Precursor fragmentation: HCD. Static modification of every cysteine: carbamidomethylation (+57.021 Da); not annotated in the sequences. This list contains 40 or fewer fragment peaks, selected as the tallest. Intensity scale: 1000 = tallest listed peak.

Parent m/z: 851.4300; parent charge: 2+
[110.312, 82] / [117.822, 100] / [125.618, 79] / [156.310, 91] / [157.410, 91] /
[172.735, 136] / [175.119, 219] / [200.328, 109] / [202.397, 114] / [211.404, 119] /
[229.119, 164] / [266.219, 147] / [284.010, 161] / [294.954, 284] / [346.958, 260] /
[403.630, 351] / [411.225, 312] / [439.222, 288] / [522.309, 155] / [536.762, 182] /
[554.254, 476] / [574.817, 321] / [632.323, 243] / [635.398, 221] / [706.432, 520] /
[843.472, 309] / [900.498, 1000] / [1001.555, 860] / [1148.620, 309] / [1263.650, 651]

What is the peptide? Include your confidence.
(pyro)-QDVIDFTGHALALYR (prob. 90%)

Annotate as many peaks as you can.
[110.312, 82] unknown / [117.822, 100] unknown / [125.618, 79] unknown / [156.310, 91] unknown / [157.410, 91] unknown /
[172.735, 136] unknown / [175.119, 219] y1 / [200.328, 109] unknown / [202.397, 114] unknown / [211.404, 119] unknown /
[229.119, 164] ID internal / [266.219, 147] unknown / [284.010, 161] unknown / [294.954, 284] unknown / [346.958, 260] unknown /
[403.630, 351] unknown / [411.225, 312] a4 / [439.222, 288] b4 / [522.309, 155] y4 / [536.762, 182] unknown /
[554.254, 476] b5 / [574.817, 321] y10(2+) / [632.323, 243] y11(2+) / [635.398, 221] y5 / [706.432, 520] y6 /
[843.472, 309] y7 / [900.498, 1000] y8 / [1001.555, 860] y9 / [1148.620, 309] y10 / [1263.650, 651] y11